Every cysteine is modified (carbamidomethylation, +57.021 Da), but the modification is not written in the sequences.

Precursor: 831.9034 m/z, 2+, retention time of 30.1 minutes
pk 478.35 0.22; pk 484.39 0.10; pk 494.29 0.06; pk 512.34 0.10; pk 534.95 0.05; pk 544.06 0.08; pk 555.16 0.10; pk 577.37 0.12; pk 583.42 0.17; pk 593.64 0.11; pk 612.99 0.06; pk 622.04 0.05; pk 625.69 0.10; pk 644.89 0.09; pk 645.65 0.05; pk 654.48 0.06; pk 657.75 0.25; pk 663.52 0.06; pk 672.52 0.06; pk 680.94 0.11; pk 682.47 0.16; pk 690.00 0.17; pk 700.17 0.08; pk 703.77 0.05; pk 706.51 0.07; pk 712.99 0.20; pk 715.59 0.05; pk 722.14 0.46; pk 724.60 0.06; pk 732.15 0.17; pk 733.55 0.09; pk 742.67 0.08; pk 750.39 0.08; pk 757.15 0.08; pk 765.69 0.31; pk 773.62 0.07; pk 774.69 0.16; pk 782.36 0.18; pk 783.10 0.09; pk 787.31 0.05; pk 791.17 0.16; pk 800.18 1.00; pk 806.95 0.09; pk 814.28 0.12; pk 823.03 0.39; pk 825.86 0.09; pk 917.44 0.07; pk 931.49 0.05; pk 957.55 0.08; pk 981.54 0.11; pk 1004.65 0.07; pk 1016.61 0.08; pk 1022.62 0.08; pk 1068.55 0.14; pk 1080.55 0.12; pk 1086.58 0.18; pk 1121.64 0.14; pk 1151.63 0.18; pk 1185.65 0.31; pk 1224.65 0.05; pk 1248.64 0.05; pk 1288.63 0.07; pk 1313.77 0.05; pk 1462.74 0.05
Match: VTSSHAVM[+15.9949]KEVKESD (secure)
Modifications: oxidation on M8; Elemental formula: C68H115N19O27S; Calculated mass: 1661.7931 Da; Matched intensity: 47%; Bonds covered: 12 of 14; From protein: Neurofilament medium polypeptide (NEFM, A0A6J0SBA8); Position in protein: 924-938; Observed mass: 1661.792 Da; Stretches of unproven order: M8-K9
Matched peaks:
pk 478.35 0.22 <y4>; pk 484.39 0.10 <a5>; pk 494.29 0.06 <b5-18>; pk 512.34 0.10 <b5>; pk 534.95 0.05 <unassigned>; pk 544.06 0.08 <unassigned>; pk 555.16 0.10 <unassigned>; pk 577.37 0.12 <y5>; pk 583.42 0.17 <b6>; pk 593.64 0.11 <unassigned>; pk 612.99 0.06 <unassigned>; pk 622.04 0.05 <unassigned>; pk 625.69 0.10 <unassigned>; pk 644.89 0.09 <y11(2+)>; pk 645.65 0.05 <unassigned>; pk 654.48 0.06 <a7>; pk 657.75 0.25 <unassigned>; pk 663.52 0.06 <unassigned>; pk 672.52 0.06 <unassigned>; pk 680.94 0.11 <unassigned>; pk 682.47 0.16 <b7>; pk 690.00 0.17 <unassigned>; pk 700.17 0.08 <unassigned>; pk 703.77 0.05 <unassigned>; pk 706.51 0.07 <y6>; pk 712.99 0.20 <unassigned>; pk 715.59 0.05 <unassigned>; pk 722.14 0.46 <b13(2+)>; pk 724.60 0.06 <unassigned>; pk 732.15 0.17 <y13(2+)>; pk 733.55 0.09 <unassigned>; pk 742.67 0.08 <unassigned>; pk 750.39 0.08 <unassigned>; pk 757.15 0.08 <unassigned>; pk 765.69 0.31 <b14(2+)>; pk 773.62 0.07 <unassigned>; pk 774.69 0.16 <unassigned>; pk 782.36 0.18 <y14(2+)>; pk 783.10 0.09 <unassigned>; pk 787.31 0.05 <unassigned>; pk 791.17 0.16 <unassigned>; pk 800.18 1.00 <unassigned>; pk 806.95 0.09 <unassigned>; pk 814.28 0.12 <unassigned>; pk 823.03 0.39 <precursor-18(2+)>; pk 825.86 0.09 <unassigned>; pk 917.44 0.07 <unassigned>; pk 931.49 0.05 <unassigned>; pk 957.55 0.08 <b9>; pk 981.54 0.11 <y8>; pk 1004.65 0.07 <unassigned>; pk 1016.61 0.08 <unassigned>; pk 1022.62 0.08 <unassigned>; pk 1068.55 0.14 <b10-18>; pk 1080.55 0.12 <y9>; pk 1086.58 0.18 <b10>; pk 1121.64 0.14 <unassigned>; pk 1151.63 0.18 <y10>; pk 1185.65 0.31 <b11>; pk 1224.65 0.05 <unassigned>; pk 1248.64 0.05 <unassigned>; pk 1288.63 0.07 <y11>; pk 1313.77 0.05 <b12>; pk 1462.74 0.05 <y13>

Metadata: The material is from Pogona vitticeps. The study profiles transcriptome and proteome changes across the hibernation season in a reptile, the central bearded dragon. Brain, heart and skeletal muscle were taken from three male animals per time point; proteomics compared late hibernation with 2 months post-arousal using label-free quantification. Cleavage enzyme: trypsin. The instrument was Orbitrap Fusion Lumos. MS2 resolution: low (0.5 m/z tolerance).